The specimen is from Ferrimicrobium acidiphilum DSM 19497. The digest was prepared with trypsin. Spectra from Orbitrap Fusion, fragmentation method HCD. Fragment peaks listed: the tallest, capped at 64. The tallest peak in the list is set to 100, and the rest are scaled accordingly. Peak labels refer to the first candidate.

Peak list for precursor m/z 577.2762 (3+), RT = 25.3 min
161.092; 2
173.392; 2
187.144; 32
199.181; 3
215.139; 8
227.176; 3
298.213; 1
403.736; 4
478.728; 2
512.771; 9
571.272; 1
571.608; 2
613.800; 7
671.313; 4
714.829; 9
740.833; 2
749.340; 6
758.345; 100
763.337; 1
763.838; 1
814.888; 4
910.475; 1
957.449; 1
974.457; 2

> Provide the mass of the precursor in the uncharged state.
Using (m/z − 1.00728) × 3, the mass is 1728.807 Da.

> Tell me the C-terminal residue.
R, that is, arginine.

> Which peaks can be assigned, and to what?
187.144 a2
215.139 b2
403.736 y6++
512.771 y7++
571.272 parent-H2O+++
571.608 parent-H2O+++ 13C
613.800 y9++
671.313 y10++
714.829 y11++
749.340 y12-H2O++
758.345 y12++
814.888 y13++

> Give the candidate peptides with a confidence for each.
{"TLSSDSDW[Dioxidation]RYVNVR": "fairly high, 90%"}

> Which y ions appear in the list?
y6, y7, y9, y10, y11, y12 and y13.

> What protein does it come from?
Phage tail sheath protein (FEAC_28460, A0A0D8FR14), residues 406 to 419.

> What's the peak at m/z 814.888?
m/z 814.888, ion y13++, the last 13 residues (LSSDSDWRYVNVR), charge 2+.